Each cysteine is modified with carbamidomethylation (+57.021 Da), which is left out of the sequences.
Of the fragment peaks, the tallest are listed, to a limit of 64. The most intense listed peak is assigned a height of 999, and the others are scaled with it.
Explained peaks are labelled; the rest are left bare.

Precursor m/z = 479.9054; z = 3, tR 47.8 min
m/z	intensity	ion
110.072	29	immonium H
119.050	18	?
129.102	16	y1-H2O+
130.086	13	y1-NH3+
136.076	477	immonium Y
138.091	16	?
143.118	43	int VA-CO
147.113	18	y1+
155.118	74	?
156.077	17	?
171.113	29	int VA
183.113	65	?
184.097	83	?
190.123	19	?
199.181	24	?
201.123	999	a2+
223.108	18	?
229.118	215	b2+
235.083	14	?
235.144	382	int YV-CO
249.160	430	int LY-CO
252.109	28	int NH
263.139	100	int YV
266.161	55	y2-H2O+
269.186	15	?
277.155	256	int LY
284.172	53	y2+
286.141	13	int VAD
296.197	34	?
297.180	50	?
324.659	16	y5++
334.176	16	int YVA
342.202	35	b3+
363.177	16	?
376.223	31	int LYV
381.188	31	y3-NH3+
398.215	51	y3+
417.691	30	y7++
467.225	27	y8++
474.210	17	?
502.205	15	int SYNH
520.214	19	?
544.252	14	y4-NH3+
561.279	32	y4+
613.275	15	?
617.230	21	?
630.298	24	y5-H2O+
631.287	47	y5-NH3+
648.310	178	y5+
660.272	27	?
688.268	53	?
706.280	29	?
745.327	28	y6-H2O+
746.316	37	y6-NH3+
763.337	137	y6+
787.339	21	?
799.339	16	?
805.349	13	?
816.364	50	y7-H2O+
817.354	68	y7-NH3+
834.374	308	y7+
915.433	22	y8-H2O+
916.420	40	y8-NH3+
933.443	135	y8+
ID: N[Deamidated]LLYVADSYNHK, almost certain
Modifications: deamidation on N1
Elemental formula: C65H96N16O21
Calculated mass: 1436.6936 Da
Precursor error: +0.5 ppm
Share of listed intensity explained: 87%
Observed mass: 1436.694 Da
Residues the ladder does not order: N1-L2

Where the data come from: Organism: Homo sapiens. The proteins underwent trypsin digestion. For these spectra the fragmentation method was HCD.